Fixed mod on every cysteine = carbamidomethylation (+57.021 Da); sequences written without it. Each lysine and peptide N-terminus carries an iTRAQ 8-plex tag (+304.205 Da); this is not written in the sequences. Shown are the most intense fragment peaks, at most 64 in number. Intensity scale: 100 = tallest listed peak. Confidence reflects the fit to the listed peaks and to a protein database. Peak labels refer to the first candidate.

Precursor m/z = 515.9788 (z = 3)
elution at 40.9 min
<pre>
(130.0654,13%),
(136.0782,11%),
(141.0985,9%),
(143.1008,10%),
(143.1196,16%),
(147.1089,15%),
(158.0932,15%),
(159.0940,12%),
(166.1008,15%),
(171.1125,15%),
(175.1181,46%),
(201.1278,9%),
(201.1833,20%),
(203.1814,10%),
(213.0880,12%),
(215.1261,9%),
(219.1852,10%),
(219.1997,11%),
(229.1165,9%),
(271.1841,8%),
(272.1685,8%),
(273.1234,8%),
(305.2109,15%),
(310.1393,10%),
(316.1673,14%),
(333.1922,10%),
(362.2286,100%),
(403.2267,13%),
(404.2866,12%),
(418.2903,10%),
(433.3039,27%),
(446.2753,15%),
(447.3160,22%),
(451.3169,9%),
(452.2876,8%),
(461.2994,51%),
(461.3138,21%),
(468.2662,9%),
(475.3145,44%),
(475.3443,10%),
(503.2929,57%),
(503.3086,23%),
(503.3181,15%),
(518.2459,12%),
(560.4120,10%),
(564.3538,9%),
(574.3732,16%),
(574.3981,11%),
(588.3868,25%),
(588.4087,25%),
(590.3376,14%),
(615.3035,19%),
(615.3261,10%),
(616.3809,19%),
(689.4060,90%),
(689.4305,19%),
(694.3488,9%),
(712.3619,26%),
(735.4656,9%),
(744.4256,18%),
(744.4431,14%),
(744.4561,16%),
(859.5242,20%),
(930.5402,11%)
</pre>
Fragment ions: y1-NH3 = 158.0932; int LG = 171.1125; y1 = 175.1181; y4-NH3++ = 215.1261; int ID = 229.1165; cleaved tag = 305.2109; y3-NH3 = 316.1673; y3 = 333.1922; b1 = 362.2286; a2 = 433.3039; y4 = 446.2753; b2 = 461.2994; y5 = 503.2929; y6 = 616.3809; b4 = 689.4060; y8 = 744.4431; b6 = 859.5242; b7 = 930.5402
Ranked matches:
1. GVIDLGALGITGR, 99%
Modifications: only the fixed ones
Chemical formula: C61[13C]7H120N19[15N]O20
Precursor error: -3.1 ppm
Protein match: non-specific serine/threonine protein kinase (PIK3R4, A0ABI7ZKW2)
Protein positions: 817-829
Measured neutral mass: 1544.915 Da
Residues whose order the peaks leave open: I3-D4, T11-G12

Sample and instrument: This one is from Felis catus. Sample conditions: time: 7 days post-infection. The protein sample was treated with trypsin for digestion. Measured on TripleTOF 5600.